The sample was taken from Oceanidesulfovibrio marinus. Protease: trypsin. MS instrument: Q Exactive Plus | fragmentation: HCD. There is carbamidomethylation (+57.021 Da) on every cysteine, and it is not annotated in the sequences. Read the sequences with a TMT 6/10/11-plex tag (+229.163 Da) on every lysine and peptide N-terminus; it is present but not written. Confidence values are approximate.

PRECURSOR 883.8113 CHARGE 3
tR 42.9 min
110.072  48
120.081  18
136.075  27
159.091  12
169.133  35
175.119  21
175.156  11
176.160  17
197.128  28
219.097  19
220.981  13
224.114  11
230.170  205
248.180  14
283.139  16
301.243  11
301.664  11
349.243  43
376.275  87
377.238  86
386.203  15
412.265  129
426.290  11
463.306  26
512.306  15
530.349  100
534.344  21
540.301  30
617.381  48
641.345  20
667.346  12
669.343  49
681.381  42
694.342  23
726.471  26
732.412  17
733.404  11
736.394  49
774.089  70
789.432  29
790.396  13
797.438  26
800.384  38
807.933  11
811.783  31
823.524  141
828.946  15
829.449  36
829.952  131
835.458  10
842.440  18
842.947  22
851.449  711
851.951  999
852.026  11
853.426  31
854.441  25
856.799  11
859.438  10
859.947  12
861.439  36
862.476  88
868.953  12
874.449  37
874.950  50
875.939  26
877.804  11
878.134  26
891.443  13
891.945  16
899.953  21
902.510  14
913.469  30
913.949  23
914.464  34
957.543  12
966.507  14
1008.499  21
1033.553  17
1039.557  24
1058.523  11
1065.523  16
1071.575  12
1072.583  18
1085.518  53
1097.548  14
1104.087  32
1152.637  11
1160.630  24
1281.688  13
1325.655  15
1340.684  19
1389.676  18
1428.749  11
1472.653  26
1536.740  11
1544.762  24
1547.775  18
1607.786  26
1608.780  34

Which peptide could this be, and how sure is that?
PVANADLEIEFM[+15.9949]NHPPVPGK, very strong, 98%

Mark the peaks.
| m/z | ion |
|---|---|
| 376.28 | y1 |
| 530.35 | y3 |
| 726.47 | y5 |
| 823.52 | y6 |
| 412.27 | y6^2+ |
| 426.29 | b2 |
| 797.44 | b6 |
| 1039.56 | b8 |
| 1152.64 | b9 |
| 1281.69 | b10 |
| 1428.75 | b11 |
| 913.95 | b14^2+ |
| 861.44 | y13-18^2+ |
| 862.48 | precursor-64^3+ |
| 877.80 | precursor-18^3+ |
| 878.13 | precursor-17^3+ |
| 110.07 | imm H |
| 120.08 | imm F |
| 230.17 | cleaved tag |

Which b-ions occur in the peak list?
b2, b6, b8, b9, b10, b11 and b14.

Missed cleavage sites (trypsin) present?
None.

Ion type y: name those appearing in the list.
y1, y3, y5 and y6.

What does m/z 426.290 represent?
m/z: 426.290 | Ion: b2 | Description: the first 2 residues (PV), charge 1+